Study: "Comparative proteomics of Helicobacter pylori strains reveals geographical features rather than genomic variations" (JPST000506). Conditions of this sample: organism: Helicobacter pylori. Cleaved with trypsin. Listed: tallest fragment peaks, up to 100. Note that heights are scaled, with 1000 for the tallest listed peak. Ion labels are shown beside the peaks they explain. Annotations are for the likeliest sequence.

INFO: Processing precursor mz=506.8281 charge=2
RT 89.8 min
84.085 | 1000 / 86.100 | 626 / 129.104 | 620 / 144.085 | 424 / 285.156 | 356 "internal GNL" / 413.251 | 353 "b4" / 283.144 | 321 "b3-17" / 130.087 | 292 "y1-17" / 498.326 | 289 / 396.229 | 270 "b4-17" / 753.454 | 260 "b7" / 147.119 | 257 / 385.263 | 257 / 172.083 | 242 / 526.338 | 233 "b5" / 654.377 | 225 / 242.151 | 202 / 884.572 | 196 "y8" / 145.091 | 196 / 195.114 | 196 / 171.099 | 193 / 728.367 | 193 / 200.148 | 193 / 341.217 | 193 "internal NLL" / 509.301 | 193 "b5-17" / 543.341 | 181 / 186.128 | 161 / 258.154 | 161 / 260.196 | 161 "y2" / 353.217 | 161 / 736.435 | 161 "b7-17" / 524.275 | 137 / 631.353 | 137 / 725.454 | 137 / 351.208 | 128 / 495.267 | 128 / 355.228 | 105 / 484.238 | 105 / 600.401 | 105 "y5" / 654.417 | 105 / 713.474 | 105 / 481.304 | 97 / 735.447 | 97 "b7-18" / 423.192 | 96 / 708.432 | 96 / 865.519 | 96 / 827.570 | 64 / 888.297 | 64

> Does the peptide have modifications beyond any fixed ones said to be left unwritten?
No modifications to list.

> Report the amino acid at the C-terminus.
Lysine (K)

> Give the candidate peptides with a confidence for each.
KGNLLQVIK (prob. 95%)

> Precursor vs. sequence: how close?
Calculated m/z 506.8293 implies an error of -2.4 ppm.

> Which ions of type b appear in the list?
b4, b5 and b7.

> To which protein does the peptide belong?
Uridylate kinase (pyrH, P56106, Helicobacter pylori), residues 222 to 230.

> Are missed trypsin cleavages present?
1, C-terminal to K1.